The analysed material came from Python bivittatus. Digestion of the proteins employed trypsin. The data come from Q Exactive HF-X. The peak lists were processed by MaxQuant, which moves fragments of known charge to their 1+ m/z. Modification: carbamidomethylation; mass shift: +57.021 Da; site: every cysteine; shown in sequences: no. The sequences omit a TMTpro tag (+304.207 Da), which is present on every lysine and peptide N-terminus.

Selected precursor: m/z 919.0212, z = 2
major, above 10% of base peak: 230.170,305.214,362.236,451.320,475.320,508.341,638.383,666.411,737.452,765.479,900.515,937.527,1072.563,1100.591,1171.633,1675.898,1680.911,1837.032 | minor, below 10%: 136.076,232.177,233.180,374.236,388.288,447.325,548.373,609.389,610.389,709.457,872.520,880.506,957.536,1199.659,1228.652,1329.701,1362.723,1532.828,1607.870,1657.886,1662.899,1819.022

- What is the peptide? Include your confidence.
  GLYVYGDVGTGK
ID confidence: 99%
Alternatives: none

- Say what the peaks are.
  {"136.076": "Y immonium", "305.214": "tag ion", "362.236": "b1", "447.325": "a2", "451.320": "y1", "475.320": "b2", "508.341": "y2", "609.389": "y3", "610.389": "a3", "638.383": "b3", "666.411": "y4", "709.457": "a4", "737.452": "b4", "765.479": "y5", "872.520": "a5", "880.506": "y6", "900.515": "b5", "937.527": "y7", "957.536": "b6", "1072.563": "b7", "1100.591": "y8", "1171.633": "b8", "1199.659": "y9", "1228.652": "b9", "1329.701": "b10", "1362.723": "y10", "1837.032": "parent"}

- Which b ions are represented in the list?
  b1, b2, b3, b4, b5, b6, b7, b8, b9 and b10.

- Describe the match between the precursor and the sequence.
  Theory gives m/z 919.0212; the error is then 0.0 ppm.

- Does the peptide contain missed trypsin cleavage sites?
  Zero.